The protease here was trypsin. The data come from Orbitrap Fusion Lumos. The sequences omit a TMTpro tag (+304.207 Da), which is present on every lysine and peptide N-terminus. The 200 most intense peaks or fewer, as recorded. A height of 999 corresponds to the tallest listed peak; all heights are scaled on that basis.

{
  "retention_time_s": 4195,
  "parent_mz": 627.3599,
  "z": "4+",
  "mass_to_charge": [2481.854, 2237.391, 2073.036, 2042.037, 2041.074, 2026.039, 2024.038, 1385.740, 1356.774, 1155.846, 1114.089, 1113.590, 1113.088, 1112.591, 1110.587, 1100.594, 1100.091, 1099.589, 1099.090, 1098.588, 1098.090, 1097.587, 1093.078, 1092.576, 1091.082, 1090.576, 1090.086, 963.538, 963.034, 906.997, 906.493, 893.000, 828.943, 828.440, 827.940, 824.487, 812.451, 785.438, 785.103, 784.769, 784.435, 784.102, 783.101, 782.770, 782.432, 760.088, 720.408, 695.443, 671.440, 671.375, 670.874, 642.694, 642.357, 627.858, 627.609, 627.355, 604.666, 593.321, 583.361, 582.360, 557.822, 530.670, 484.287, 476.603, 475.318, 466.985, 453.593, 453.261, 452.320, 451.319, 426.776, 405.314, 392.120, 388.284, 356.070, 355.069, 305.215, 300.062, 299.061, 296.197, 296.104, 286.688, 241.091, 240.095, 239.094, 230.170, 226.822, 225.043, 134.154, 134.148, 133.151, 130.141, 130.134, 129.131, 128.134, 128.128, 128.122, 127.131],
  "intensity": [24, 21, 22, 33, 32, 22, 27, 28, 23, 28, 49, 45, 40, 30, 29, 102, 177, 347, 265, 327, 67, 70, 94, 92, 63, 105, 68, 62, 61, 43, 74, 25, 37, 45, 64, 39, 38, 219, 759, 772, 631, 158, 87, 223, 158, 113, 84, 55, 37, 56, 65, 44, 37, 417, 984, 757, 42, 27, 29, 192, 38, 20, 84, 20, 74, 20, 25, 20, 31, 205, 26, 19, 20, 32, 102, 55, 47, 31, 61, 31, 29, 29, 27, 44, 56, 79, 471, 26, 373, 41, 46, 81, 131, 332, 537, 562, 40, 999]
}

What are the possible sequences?
1. KDDFSRVPEELMK (prob. 99%)

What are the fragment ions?
127.131,tag reporter
627.609,precursor++++ isotope
627.355,precursor++++
128.128,tag reporter
128.134,tag reporter
627.858,precursor++++ 2nd isotope
134.154,tag reporter
129.131,tag reporter
451.319,y1+
582.360,y2+
130.134,tag reporter
484.287,b3++
720.408,b7-NH3++
130.141,tag reporter
906.493,b10++
670.874,b6-NH3++
827.940,y11++
963.538,b11++ isotope
963.034,b11++
671.375,b6-NH3++ isotope
695.443,y3+
305.215,tag ion
133.151,tag reporter
828.440,y11++ isotope
642.694,b11+++ isotope
906.997,b10++ isotope
604.666,b10+++
134.148,tag reporter
128.122,tag reporter
824.487,y4+
557.822,b4++
828.943,y11++ 2nd isotope
642.357,b11+++
452.320,y1+ isotope
583.361,y2+ isotope
426.776,b2++
453.593,b6+++ isotope
453.261,b6+++

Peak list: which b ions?
b2, b3, b4, b6, b10 and b11.

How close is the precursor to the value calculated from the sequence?
The mass error is +0.9 ppm, as the calculated m/z is 627.3593.